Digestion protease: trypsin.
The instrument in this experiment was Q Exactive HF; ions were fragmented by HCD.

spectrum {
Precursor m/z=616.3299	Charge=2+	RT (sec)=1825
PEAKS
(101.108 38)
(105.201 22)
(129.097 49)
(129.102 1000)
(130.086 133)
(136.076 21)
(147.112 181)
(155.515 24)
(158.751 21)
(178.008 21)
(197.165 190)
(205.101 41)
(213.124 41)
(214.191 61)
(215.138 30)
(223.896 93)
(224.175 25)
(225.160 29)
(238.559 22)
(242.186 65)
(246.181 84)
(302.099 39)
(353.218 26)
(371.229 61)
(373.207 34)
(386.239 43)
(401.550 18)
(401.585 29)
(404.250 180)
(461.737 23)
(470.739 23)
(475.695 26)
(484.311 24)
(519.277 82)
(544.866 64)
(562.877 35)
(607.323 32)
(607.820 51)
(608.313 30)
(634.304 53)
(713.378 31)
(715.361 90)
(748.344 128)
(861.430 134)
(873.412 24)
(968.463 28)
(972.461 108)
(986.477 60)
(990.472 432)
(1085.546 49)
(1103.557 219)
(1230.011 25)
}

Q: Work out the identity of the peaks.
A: 101.108 is a1, 129.102 is y1-H2O, 130.086 is y1-NH3, 147.112 is y1, 214.191 is a2, 224.175 is b2-H2O, 225.160 is b2-NH3, 242.186 is b2, 246.181 is y2, 353.218 is b3-H2O, 371.229 is b3, 386.239 is y4-H2O, 404.250 is y4, 484.311 is b4, 519.277 is y5, 607.323 is prec-H2O++, 607.820 is prec-NH3++, 634.304 is y6, 713.378 is b6, 748.344 is y7, 861.430 is y8, 968.463 is b9-H2O, 972.461 is y9-H2O, 986.477 is b9, 990.472 is y9, 1085.546 is b10, 1103.557 is y10

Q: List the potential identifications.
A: KIELNDDGTVK (confidence 99%)

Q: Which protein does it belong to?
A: 15-cis-phytoene desaturase, chloroplastic/chromoplastic (PDS, Q07356, Arabidopsis thaliana), residues 332 to 342 (other genes whose proteins hold it: 2).

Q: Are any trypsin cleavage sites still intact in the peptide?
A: After K1; 1 in total.

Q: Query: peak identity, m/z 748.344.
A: Ion y7 is the peak at m/z 748.344: the last 7 residues (NDDGTVK), charge 1+.

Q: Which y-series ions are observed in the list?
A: y1, y2, y4, y5, y6, y7, y8, y9 and y10.